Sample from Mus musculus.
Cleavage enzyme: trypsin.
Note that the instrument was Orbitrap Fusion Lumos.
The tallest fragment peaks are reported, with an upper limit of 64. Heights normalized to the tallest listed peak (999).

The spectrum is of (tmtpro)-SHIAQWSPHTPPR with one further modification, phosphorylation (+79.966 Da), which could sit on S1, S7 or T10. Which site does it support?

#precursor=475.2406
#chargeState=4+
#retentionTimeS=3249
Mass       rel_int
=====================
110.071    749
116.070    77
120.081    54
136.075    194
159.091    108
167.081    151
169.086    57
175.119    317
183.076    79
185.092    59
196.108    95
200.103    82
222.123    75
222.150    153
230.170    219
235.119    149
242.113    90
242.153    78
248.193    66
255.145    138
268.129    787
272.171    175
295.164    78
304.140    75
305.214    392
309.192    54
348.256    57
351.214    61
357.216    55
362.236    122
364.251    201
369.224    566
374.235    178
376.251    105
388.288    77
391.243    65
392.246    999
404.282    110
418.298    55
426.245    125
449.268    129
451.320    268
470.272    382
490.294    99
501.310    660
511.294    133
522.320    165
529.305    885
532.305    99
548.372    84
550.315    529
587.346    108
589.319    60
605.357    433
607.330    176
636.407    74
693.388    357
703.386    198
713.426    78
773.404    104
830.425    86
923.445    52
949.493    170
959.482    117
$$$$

A modification at S7 accounts for y4+ at 470.272 and y5+ at 607.330, whereas one at T10 does not. b1+ at 392.246, b2+ at 529.305 and b4+ at 713.426 will fit S7 but will not fit S1. It is on S7, making the peptide (tmtpro)-SHIAQWS(ph)PHTPPR.

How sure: very strong
Assigned peaks: 175.119 = y1+, 272.171 = y2+, 369.224 = y3+, 470.272 = y4+, 607.330 = y5+, 392.246 = b1+, 529.305 = b2+, 713.426 = b4+, 357.216 = b4++, 255.145 = y2-NH3+, 351.214 = y3-H2O+, 589.319 = y5-H2O+, 295.164 = y5-H2O++, 773.404 = y7-H3PO4+, 959.482 = y8-H3PO4+, 511.294 = b2-H2O+, 364.251 = a1+, 501.310 = a2+, 200.103 = internal-AQ, 235.119 = internal-PH, 110.071 = Imm-H, 159.091 = Imm-W, 305.214 = cleaved tag